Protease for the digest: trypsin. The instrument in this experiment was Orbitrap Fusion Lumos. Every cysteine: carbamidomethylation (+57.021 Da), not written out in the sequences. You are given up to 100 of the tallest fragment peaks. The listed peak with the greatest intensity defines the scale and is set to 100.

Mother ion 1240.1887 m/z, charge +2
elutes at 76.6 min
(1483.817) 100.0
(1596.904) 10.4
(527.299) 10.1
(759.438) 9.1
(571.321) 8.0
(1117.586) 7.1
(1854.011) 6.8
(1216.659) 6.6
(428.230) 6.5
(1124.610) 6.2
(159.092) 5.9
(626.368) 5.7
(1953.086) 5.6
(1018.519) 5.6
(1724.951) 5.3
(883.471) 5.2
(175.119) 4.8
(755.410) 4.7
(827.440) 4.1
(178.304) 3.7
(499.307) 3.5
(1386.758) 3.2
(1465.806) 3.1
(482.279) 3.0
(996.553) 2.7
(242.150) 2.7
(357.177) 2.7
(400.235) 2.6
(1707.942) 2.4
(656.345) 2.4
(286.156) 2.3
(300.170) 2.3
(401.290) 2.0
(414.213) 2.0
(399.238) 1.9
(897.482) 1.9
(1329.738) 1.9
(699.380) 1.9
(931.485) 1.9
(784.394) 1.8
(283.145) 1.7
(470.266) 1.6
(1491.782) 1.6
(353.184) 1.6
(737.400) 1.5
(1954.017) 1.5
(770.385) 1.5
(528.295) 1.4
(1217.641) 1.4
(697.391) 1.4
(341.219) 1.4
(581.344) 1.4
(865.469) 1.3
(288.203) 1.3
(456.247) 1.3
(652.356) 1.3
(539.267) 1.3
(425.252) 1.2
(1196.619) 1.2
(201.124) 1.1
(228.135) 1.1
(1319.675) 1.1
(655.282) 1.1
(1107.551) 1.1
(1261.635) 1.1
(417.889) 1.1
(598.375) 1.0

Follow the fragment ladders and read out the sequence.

The precursor m/z of 1240.1887 at charge 2+ translates to a neutral mass of 2478.363 Da.

In the y series, reading runs from the C-terminus and begins at water plus a proton (19.018):
y1 175.119: +156.101 = R
y2 288.203: +113.084 = L/I
y3 401.290: +113.087 = L/I
y 759.438: +358.148 = a gap (residues unknown)
y 931.485: +172.047 = a gap, perhaps D + G
y 1018.519: +87.034 = S
y 1117.586: +99.067 = V
y 1216.659: +99.073 = V
y 1329.738: +113.079 = L/I
y 1386.758: +57.020 = G
y 1483.817: +97.059 = P
y 1596.904: +113.087 = L/I
y 1724.951: +128.047 = Q
y 1854.011: +129.060 = E
y 1953.086: +99.075 = V
Going from the last y ion to the whole peptide (MH+): 526.28 = a gap (residues unknown)

b ladder from the N-terminus, baseline proton = 1.007:
b 242.150: +241.143 = a gap, perhaps L/I + Q
b 428.230: +186.080 = W
b 527.299: +99.069 = V
b 626.368: +99.069 = V
b 755.410: +129.042 = E
b 883.471: +128.061 = Q
b 996.553: +113.082 = L/I

These steps get as far as <gap 241.143>WVVEQLPGLVVS<gap 172.047><gap 358.148>LLR, leaving the gaps open. L stands for leucine or isoleucine, which have the same mass.

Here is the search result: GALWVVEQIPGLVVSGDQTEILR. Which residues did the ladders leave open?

241.143: GAL, 241.143 by calculation
172.047: GD, 172.048 by calculation
358.148: QTE, 358.149 by calculation
Its calculated mass is 2478.348 Da, and the precursor gives 2478.363.

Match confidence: 99%
Matched peaks:
mz,ion
159.092,immonium W
175.119,y1
242.150,b3
286.156,int WV
288.203,y2
300.170,int LW
357.177,int VEQ
399.238,int LWV
400.235,a4
401.290,y3
428.230,b4
456.247,int VVEQ
470.266,int VEQI
499.307,a5
527.299,b5
598.375,a6
626.368,b6
737.400,b7-H2O
755.410,b7
759.438,y6
883.471,b8
931.485,y8
996.553,b9
1018.519,y9
1117.586,y10
1216.659,y11
1329.738,y12
1386.758,y13
1465.806,y14-H2O
1483.817,y14
1596.904,y15
1707.942,y16-NH3
1724.951,y16
1854.011,y17
1953.086,y18